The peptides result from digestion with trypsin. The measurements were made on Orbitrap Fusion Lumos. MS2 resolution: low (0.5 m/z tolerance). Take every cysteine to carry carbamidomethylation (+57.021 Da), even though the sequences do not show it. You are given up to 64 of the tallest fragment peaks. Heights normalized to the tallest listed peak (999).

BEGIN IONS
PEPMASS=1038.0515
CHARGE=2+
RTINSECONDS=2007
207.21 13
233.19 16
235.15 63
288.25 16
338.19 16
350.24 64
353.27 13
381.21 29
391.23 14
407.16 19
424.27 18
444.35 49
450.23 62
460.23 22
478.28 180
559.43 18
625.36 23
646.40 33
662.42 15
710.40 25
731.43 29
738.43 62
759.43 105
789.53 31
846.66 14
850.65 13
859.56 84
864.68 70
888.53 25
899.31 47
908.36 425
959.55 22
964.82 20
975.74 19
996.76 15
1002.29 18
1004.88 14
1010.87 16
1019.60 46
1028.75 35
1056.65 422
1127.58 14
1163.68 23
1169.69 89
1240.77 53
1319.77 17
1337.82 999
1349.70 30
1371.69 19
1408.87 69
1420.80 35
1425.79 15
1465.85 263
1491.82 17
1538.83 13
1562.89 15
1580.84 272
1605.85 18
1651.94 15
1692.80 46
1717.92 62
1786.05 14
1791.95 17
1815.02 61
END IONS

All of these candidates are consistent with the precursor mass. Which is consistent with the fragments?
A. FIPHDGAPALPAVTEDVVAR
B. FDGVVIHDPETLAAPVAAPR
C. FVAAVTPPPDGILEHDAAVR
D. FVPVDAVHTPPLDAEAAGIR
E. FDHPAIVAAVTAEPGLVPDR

Candidate A: FIPHDGAPALPAVTEDVVAR. Matched b and y fragment ions: 19 for A, 4 for B, 2 for C, 3 for D and 5 for E.

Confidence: 99%
Peak annotations: 1337.82: y13; 908.36: y18^2+; 1056.65: y10; 1580.84: y16; 1465.85: y15; 478.28: b4-NH3; 1169.69: y11; 859.56: y17^2+; 1408.87: y14; 738.43: b7; 1717.92: y17; 1815.02: y18; 1240.77: y12; 444.35: y4; 1019.60: b10; 789.53: y7; 710.40: a7; 959.55: y9; 559.43: y5; 1319.77: y13-H2O; 233.19: a2; 1562.89: y16-H2O